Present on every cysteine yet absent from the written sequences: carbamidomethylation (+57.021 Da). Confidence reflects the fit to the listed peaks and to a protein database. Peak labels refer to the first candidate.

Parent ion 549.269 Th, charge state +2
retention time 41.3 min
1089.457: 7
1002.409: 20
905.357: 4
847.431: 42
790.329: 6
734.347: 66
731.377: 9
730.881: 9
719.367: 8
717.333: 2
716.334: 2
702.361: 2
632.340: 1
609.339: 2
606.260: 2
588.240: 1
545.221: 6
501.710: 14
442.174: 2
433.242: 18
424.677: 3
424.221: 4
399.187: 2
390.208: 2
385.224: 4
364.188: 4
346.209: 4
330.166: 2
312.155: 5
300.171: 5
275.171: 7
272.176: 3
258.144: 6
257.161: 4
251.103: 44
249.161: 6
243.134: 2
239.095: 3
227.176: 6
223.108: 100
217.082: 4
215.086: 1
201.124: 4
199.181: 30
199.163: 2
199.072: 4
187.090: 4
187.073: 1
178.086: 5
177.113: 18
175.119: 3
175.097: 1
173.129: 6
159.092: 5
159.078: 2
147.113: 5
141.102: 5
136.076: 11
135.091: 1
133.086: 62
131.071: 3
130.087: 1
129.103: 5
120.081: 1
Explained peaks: 147.11 = y1 +K, 275.17 = y2 +Q, 346.21 = y3 +A, 433.24 = y4 +S, 734.35 = y6 +WD, 847.43 = y7 +I, 424.22 = y7(2+), 251.10 = b2 +SY, 364.19 = b3 +I, 129.10 = y1-H2O, 130.09 = y1-NH3, 257.16 = y2-H2O, 258.14 = y2-NH3, 716.33 = y6-H2O, 223.11 = a2, 159.08 = internal-SA, 272.18 = internal-IW-CO, 300.17 = internal-IW, 136.08 = Imm-Y, 159.09 = Imm-W
Peptide: SYIWDSAQK
Assignment confidence: 99%
Close rivals: none
Elemental formula: C50H72N12O16
Protein match: WD repeat and coiled-coil-containing protein (WDCP, Q9H6R7)
Position in protein: 181-189
Taxon: Homo sapiens

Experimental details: Organism: Homo sapiens. Which fragmentation method? HCD.